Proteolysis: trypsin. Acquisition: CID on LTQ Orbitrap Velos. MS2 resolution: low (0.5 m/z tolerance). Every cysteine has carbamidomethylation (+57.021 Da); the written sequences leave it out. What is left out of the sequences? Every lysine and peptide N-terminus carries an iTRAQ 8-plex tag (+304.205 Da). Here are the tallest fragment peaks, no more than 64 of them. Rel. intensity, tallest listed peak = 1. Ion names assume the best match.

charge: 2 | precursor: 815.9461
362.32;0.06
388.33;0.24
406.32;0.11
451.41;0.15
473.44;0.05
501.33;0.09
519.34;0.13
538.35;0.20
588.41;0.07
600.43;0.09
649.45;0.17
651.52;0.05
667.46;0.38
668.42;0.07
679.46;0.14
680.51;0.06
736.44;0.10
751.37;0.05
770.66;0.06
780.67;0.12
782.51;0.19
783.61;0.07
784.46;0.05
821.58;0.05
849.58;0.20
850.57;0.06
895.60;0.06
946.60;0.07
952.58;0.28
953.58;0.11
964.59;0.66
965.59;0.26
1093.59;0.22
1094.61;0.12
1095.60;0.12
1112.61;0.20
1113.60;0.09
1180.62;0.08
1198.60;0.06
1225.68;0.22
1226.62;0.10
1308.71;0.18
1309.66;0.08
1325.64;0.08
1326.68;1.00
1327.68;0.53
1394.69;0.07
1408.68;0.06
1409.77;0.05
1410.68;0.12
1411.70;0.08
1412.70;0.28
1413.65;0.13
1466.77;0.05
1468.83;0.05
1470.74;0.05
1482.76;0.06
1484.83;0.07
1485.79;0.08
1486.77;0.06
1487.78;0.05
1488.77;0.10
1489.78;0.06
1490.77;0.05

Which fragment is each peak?
m/z 451.41: y1
m/z 538.35: y2
m/z 667.46: y3
m/z 782.51: y4
m/z 895.60: y5
m/z 952.58: y6
m/z 1112.61: y7
m/z 1225.68: y8
m/z 406.32: b1
m/z 519.34: b2
m/z 679.46: b3
m/z 736.44: b4
m/z 849.58: b5
m/z 964.59: b6
m/z 1093.59: b7
m/z 1180.62: b8
m/z 649.45: y3-H2O
m/z 501.33: b2-H2O
m/z 946.60: b6-H2O
m/z 651.52: a3
m/z 821.58: a5
m/z 668.42: y3 isotope
m/z 680.51: b3 isotope
m/z 783.61: y4 isotope
m/z 850.57: b5 isotope
m/z 953.58: y6 isotope
m/z 965.59: b6 isotope
m/z 1113.60: y7 isotope
m/z 1226.62: y8 isotope

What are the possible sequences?
- TLCGLDESK (99%)

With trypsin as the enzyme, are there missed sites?
No, none.

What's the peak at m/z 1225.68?
At m/z 1225.68: y8, corresponding to the last 8 residues (LCGLDESK), charge 1+.

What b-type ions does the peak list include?
b1, b2, b3, b4, b5, b6, b7 and b8.

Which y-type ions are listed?
y1, y2, y3, y4, y5, y6, y7 and y8.